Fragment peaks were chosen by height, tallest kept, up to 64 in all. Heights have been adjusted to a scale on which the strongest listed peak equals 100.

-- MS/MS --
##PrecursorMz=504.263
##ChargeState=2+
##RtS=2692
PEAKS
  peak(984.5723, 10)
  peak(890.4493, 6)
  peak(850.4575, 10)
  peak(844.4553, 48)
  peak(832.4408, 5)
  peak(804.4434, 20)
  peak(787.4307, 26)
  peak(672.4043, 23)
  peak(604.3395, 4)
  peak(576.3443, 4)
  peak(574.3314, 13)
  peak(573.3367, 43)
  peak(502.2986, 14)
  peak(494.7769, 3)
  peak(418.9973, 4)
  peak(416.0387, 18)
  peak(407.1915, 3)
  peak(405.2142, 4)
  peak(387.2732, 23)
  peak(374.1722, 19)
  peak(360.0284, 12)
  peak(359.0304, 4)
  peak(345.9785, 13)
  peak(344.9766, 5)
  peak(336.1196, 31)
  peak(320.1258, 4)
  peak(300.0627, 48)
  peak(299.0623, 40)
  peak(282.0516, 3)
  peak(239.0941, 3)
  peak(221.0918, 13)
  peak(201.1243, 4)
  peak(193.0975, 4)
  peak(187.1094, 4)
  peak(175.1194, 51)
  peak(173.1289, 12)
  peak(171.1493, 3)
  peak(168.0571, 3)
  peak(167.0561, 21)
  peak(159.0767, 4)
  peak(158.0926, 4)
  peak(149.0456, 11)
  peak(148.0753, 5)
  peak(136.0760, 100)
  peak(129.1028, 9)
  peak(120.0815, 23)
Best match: YGDVAN(deam)LVR (99%)
PTMs: deamidation on N6; Calculated mass: 1006.5084 Da; Matched intensity: 52%; Cleavages seen: 7 of 8; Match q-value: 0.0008; Taxon: Brucella abortus; Observed mass: 1006.511 Da; Residues whose order the peaks leave open: L7-V8
Interpreted peaks:
136.08,immonium Y
158.09,y1-NH3
175.12,y1
193.10,a2
221.09,b2
336.12,b3
387.27,y3
502.30,y4
573.34,y5
672.40,y6
787.43,y7
844.46,y8

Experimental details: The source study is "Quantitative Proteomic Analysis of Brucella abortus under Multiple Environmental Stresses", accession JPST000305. Sample species: Brucella abortus. Sample conditions: strain: 104-M; material: cells. Proteins were subjected to digestion with trypsin. For these measurements the instrument was Q Exactive.